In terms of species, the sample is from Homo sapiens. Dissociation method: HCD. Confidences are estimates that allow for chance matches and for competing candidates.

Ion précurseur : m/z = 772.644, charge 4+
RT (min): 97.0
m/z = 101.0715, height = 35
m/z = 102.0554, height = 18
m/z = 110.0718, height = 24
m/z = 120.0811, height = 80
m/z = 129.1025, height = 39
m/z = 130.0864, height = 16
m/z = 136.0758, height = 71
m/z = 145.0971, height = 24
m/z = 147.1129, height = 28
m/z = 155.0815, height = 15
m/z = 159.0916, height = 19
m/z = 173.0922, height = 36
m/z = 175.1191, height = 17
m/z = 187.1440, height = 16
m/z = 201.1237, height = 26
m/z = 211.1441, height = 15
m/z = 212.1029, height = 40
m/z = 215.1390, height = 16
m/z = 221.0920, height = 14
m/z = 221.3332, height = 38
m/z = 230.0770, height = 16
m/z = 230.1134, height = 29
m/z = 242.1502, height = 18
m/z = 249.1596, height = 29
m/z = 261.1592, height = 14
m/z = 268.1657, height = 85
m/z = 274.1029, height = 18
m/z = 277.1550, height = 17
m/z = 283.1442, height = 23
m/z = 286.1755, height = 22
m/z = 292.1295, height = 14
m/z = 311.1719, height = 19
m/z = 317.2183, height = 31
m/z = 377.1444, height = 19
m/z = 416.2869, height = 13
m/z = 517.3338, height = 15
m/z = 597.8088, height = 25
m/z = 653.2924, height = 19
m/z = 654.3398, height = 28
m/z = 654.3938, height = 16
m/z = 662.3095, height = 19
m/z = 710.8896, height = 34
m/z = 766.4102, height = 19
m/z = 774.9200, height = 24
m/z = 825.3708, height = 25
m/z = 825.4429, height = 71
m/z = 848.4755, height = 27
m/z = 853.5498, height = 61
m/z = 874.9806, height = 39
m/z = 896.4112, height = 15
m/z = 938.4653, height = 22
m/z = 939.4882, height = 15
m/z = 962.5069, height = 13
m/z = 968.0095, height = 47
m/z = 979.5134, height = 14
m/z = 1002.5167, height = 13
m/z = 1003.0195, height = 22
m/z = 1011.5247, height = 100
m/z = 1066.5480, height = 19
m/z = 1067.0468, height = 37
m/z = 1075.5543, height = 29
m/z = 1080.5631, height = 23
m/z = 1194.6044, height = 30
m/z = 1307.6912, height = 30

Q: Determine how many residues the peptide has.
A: The peptide has 28 residues.

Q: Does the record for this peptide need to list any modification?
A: No, there is none to report.

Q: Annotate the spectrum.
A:
147.1129  y1 +K
317.2183  y3 +GL
416.2869  y4 +V
517.3338  y5 +T
654.3938  y6 +H
848.4755  y8 +GH
979.5134  y9 +M
1080.5631  y10 +T
1194.6044  y11 +N
597.8088  y11++
1307.6912  y12 +L
710.8896  y13++ +L
774.9200  y14++ +Q
825.4429  y15++ +T
874.9806  y16++ +V
968.0095  y18++ +GE
1011.5247  y19++ +S
1075.5543  y20++ +Q
173.0922  b2 +AT
286.1755  b3 +I
825.3708  b7
938.4653  b8 +L
129.1025  y1-H2O
130.0864  y1-NH3
766.4102  y14-NH3++
1002.5167  y19-H2O++
1003.0195  y19-NH3++
1066.5480  y20-H2O++
1067.0468  y20-NH3++
155.0815  b2-H2O
268.1657  b3-H2O
145.0971  a2
187.1440  int(TI-CO)
201.1237  int(VT)
212.1029  int(TQ-H2O)
215.1390  int(TI)
230.0770  int(DN)
230.1134  int(TQ)
242.1502  int(LQ)
249.1596  int(IY-CO)
274.1029  int(SGE)
277.1550  int(IY)
377.1444  int(FDN)
101.0715  immonium Q
102.0554  immonium E
110.0718  immonium H
120.0811  immonium F
136.0758  immonium Y

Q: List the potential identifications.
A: ATIYFDNLQSGEVTQLLNTMGHHTVGLK
Estimated confidence: high

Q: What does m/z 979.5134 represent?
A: m/z 979.5134 is labelled y9, which refers to the last 9 residues (MGHHTVGLK), charge 1+.